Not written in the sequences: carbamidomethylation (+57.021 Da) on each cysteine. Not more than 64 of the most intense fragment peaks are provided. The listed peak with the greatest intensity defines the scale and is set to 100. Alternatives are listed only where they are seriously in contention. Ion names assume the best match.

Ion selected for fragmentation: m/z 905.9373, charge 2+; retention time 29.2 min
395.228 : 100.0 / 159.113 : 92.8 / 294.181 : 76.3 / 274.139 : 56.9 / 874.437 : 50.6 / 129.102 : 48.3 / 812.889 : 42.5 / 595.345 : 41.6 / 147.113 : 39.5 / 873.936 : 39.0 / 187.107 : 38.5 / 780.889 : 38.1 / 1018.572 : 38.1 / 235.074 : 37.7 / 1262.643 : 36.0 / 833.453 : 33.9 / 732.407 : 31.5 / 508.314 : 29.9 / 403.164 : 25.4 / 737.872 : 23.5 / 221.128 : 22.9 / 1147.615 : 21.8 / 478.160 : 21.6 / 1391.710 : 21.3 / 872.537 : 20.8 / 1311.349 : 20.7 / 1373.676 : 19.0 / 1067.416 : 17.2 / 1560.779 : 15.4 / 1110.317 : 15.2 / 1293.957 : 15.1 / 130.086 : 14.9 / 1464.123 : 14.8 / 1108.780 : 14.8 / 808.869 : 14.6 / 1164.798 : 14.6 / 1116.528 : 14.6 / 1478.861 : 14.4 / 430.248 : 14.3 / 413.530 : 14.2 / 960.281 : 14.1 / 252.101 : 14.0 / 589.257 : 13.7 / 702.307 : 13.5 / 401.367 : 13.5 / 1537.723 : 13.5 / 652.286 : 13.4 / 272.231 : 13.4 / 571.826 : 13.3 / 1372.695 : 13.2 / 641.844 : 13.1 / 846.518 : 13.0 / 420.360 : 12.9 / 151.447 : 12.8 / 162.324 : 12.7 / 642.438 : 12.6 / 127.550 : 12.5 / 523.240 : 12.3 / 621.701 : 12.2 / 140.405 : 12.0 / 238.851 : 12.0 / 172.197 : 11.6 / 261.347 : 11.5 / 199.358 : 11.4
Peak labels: [(147.11, "y1"), (294.18, "y2"), (395.23, "y3"), (508.31, "y4"), (595.35, "y5"), (732.41, "y6"), (833.45, "y7"), (1018.57, "y9"), (1147.62, "y10"), (1262.64, "y11"), (1537.72, "y13"), (812.89, "y14++"), (187.11, "b2"), (274.14, "b3"), (652.29, "b12++"), (129.10, "y1-H2O"), (130.09, "y1-NH3"), (1372.70, "y12-H2O"), (1373.68, "y12-NH3"), (780.89, "y14-CH4SO++"), (403.16, "b4-H2O"), (159.11, "a2"), (873.94, "prec-CH4SO++"), (235.07, "int SM(ox)"), (478.16, "int SM(ox)QD"), (874.44, "prec-CH4SO++ M+1")]
Sequence: SVSM(ox)QDEGKTHSITFK
ID confidence: 0.99
PTMs: oxidation on M4 | Monoisotopic mass: 1809.8567 Da | Precursor error: +1.8 ppm | Bonds covered: 12 of 15 | From protein: Titin (TTN, Q8WZ42)

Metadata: Origin (species): Homo sapiens. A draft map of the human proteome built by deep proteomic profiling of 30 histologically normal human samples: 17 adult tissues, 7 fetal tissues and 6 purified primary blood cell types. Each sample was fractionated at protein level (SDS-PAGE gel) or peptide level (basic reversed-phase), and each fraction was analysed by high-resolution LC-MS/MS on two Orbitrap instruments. Sample details: clinical group: histologically normal; time: fetal; material: heart; extract: basic reversed-phase peptide fractionation; method: basic reversed-phase fractionation, LTQ Orbitrap Elite; fraction: 25. For digestion, trypsin was used. Note that fragmentation was by HCD.